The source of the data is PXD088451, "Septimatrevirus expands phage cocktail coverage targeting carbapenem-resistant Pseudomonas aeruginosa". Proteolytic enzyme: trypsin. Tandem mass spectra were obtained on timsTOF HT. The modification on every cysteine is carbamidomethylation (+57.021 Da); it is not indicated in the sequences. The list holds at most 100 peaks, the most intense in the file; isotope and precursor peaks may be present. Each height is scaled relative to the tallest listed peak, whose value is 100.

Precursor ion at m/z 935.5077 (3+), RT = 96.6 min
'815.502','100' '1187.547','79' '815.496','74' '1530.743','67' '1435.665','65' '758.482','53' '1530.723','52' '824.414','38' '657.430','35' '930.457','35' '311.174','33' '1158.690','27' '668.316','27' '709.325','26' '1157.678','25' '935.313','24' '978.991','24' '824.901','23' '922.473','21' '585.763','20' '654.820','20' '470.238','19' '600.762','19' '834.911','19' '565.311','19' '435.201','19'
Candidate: TVTWNQNTNQFTLVGATIGTGVLAVAK (60%)
Interpreted peaks:
m/z 1187.547: b10
m/z 815.496: y9
m/z 1530.743: b13-18
m/z 1435.665: b12
m/z 758.482: y8
m/z 657.430: y7
m/z 1158.690: y13 iso1
m/z 1157.678: y13
m/z 470.238: b4-18